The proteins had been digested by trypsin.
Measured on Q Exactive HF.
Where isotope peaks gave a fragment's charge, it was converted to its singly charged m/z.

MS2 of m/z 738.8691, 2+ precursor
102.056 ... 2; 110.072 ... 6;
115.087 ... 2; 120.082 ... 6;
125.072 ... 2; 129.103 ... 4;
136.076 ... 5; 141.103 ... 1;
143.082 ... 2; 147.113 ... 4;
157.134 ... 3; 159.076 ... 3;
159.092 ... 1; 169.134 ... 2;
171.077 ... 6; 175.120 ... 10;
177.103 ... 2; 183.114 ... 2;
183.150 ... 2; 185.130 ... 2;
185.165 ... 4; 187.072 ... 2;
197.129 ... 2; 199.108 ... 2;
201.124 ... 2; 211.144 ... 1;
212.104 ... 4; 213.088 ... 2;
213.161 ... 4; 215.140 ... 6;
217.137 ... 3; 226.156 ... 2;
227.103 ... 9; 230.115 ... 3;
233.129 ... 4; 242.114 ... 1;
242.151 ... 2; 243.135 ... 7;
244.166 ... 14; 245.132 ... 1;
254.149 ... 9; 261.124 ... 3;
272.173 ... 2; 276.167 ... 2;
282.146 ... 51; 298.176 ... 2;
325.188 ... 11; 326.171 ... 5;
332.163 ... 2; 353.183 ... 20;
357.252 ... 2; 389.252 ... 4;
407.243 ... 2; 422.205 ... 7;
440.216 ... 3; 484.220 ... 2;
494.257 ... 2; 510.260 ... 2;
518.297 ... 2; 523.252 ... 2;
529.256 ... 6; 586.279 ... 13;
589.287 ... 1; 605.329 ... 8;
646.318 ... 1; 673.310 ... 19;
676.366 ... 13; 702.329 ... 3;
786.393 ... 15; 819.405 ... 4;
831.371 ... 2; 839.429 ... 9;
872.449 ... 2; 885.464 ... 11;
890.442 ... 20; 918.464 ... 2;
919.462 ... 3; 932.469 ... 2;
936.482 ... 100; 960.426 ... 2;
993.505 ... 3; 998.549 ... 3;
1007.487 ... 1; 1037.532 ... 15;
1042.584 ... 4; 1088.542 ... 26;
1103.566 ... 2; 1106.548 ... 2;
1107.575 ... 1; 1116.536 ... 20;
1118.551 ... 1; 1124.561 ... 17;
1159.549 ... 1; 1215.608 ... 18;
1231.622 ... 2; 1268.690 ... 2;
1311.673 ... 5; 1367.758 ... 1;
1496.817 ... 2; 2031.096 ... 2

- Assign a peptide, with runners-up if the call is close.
  [Gln->pyro-Glu]-QVAASTPYASELTR - 0.99

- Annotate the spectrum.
  102.056 → Imm-E
115.087 → internal AA-CO
136.076 → Imm-Y
143.082 → internal AA
159.076 → internal AS
175.120 → y1
183.114 → a2
197.129 → internal LT-H2O
199.108 → internal TP
212.104 → internal AAS-H2O
215.140 → internal LT
230.115 → internal AAS
233.129 → internal PY-CO
242.151 → internal VAA
243.135 → internal EL
254.149 → a3
261.124 → internal PY
276.167 → y2
282.146 → b3
325.188 → a4
332.163 → internal PYA
353.183 → b4
389.252 → y3
422.205 → b5-H2O
440.216 → b5
510.260 → y9-H2O++
518.297 → y4
523.252 → b6-H2O
605.329 → y5
676.366 → y6
839.429 → y7
918.464 → y8-H2O
919.462 → y8-NH3
936.482 → y8
1037.532 → y9
1106.548 → y10-H2O
1124.561 → y10

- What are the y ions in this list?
  y1, y2, y3, y4, y5, y6, y7, y8, y9 and y10.

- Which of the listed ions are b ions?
  b3, b4 and b5.

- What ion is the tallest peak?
  The peak at m/z 936.482 belongs to y8, i.e. the last 8 residues (PYASELTR), charge 1+.